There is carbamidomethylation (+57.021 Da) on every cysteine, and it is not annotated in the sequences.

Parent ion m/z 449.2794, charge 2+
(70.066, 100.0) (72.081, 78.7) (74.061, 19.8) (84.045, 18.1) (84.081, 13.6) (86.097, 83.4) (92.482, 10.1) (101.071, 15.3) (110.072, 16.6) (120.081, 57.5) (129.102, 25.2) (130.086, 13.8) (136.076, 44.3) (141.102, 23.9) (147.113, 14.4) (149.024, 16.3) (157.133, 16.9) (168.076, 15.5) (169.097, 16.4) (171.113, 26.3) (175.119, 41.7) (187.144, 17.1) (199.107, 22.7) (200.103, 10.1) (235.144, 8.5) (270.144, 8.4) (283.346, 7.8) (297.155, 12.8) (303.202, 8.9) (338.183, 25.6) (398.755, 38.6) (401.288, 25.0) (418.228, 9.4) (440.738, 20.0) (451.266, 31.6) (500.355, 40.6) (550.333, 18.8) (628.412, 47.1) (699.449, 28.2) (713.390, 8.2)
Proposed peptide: TPAQVILR (prob. 50%); TPAQVLIR (prob. 50%)
The I/L forms fit the peaks equally well.
Fragment assignments (best match):
70.066: imm P
72.081: imm V
74.061: a1+
84.045: imm Q-NH3
86.097: imm L/I
101.071: imm Q
141.102: int. PA-CO
169.097: int. PA
171.113: a2+
175.119: y1+
199.107: b2+
200.103: int. AQ
270.144: b3+
297.155: int. PAQ
398.755: y7++
401.288: y3+
500.355: y4+
628.412: y5+
699.449: y6+

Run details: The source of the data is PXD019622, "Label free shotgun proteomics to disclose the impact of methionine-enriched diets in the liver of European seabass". Sample from Dicentrarchus labrax. The sample: material: liver; time: 85 days of feeding. Digestion protease: trypsin. These spectra were measured on Q Exactive.